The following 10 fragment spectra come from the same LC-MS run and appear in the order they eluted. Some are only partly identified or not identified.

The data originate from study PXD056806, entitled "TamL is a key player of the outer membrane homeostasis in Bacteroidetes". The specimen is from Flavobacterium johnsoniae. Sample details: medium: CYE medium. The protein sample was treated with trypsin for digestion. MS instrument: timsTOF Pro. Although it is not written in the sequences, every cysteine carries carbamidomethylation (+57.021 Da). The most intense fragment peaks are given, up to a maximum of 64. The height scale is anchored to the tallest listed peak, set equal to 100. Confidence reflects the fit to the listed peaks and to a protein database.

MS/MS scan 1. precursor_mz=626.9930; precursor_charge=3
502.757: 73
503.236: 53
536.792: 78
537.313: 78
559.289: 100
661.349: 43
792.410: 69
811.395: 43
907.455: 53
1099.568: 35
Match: no peptide assigned

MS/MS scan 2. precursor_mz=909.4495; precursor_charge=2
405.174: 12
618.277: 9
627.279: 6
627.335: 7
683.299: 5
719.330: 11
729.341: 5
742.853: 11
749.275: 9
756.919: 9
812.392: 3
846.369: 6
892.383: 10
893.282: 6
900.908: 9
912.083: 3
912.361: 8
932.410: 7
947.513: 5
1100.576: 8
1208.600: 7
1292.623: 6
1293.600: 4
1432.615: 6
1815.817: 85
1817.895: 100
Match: not identified

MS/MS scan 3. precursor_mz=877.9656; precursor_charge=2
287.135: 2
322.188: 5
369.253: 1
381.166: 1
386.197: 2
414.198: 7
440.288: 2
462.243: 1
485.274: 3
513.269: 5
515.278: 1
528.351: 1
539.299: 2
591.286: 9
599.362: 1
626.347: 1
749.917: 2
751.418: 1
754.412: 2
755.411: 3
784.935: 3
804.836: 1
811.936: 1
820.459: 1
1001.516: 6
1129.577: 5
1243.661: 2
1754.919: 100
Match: none found

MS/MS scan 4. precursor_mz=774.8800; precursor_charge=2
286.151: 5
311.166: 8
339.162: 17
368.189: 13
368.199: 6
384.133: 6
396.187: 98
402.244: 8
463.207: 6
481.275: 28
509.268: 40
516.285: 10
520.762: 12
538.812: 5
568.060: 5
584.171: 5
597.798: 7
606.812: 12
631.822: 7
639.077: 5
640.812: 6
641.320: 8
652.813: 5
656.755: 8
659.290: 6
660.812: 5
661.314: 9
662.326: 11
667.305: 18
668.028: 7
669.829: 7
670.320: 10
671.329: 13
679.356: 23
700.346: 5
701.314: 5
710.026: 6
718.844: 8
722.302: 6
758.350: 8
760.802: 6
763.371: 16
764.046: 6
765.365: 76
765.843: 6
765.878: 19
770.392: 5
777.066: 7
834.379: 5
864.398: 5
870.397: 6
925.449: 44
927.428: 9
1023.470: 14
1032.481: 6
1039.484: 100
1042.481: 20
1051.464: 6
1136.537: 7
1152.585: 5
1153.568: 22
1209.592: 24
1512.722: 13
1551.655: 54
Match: none found

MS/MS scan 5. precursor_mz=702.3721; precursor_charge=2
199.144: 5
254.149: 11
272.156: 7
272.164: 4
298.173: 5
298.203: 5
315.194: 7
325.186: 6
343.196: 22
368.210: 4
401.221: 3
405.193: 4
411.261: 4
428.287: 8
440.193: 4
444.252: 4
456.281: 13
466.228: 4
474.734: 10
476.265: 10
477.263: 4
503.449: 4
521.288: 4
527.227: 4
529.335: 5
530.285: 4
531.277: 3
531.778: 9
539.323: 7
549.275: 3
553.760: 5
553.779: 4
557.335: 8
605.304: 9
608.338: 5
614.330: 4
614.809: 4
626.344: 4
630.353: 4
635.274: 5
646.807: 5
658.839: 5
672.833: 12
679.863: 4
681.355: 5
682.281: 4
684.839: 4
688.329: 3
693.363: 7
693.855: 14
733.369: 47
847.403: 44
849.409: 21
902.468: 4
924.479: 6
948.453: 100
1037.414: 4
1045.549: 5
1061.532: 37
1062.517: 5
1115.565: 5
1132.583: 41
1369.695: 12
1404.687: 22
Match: unassigned

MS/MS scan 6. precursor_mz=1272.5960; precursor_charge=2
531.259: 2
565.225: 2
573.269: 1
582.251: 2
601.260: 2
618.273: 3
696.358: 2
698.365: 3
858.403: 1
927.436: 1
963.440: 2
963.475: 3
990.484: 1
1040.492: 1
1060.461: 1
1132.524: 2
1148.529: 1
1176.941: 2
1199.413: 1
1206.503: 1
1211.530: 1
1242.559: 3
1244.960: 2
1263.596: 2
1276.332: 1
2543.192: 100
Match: not identified

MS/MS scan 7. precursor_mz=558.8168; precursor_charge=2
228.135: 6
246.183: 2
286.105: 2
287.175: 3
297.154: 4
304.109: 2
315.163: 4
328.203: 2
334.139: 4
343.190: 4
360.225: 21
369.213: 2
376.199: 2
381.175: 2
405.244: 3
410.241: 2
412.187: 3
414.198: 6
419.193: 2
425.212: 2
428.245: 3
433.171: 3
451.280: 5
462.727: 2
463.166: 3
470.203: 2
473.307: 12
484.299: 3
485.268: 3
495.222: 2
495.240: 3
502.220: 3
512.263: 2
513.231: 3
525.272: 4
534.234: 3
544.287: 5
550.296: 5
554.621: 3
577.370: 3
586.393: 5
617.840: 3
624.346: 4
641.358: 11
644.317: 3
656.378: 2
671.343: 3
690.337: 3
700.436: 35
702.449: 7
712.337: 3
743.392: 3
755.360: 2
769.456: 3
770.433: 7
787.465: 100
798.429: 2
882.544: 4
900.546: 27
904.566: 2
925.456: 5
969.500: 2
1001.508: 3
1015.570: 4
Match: no peptide assigned

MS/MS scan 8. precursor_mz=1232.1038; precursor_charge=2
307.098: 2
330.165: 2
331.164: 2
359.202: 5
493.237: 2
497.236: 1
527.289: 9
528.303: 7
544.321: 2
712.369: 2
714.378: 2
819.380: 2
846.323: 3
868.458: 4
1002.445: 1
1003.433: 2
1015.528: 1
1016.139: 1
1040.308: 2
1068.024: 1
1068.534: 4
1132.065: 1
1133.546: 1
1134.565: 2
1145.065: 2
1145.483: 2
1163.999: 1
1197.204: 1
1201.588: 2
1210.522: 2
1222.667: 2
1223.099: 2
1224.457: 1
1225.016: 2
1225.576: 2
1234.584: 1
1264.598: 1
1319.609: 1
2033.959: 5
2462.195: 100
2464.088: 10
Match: none found

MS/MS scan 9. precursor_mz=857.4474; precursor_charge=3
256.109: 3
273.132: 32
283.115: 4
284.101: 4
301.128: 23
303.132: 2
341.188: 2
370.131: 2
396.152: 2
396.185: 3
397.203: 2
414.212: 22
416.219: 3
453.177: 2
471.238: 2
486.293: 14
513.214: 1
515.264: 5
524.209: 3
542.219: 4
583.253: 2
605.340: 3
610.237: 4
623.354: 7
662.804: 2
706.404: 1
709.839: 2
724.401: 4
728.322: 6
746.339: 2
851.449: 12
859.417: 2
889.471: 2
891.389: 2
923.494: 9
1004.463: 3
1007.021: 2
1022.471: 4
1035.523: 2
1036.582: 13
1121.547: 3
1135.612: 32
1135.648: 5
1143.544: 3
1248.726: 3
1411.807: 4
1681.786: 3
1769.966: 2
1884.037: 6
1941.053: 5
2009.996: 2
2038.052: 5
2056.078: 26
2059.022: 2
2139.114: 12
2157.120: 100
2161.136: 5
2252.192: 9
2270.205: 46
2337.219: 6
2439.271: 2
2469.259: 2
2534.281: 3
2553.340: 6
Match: NWITNGNTASVYLVIAQTHPELK at M+1
Posterior probability: 90%
Fragment annotation:
  273.132 a2
  283.115 b2-H2O
  284.101 b2-NH3
  301.128 b2
  414.212 b3
  486.293 y4
  515.264 b4
  605.340 y5-H2O
  623.354 y5
  706.404 y12(2+)
  724.401 y6
  851.449 precursor-NH3(3+)
  923.494 y8
  1036.582 y9
  1135.648 y10
  1248.726 y11
  1411.807 y12
  1769.966 y16
  1884.037 y17
  1941.053 y18
  2038.052 y19-NH3
  2139.114 y20-NH3
  2252.192 y21-NH3

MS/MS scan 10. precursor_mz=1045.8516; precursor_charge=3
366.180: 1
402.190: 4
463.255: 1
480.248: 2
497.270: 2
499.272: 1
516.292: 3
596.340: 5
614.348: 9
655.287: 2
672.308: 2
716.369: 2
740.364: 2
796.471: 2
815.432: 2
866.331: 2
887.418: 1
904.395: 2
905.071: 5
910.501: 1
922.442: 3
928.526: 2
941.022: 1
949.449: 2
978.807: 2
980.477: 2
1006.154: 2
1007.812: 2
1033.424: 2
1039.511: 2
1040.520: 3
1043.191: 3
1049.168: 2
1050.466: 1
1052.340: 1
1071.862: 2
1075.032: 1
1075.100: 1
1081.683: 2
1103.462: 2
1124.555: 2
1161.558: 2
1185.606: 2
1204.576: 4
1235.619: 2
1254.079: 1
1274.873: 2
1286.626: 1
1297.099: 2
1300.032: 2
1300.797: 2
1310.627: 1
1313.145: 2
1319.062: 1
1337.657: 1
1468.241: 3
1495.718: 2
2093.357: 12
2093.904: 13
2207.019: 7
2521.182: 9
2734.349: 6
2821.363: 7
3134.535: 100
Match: no confident match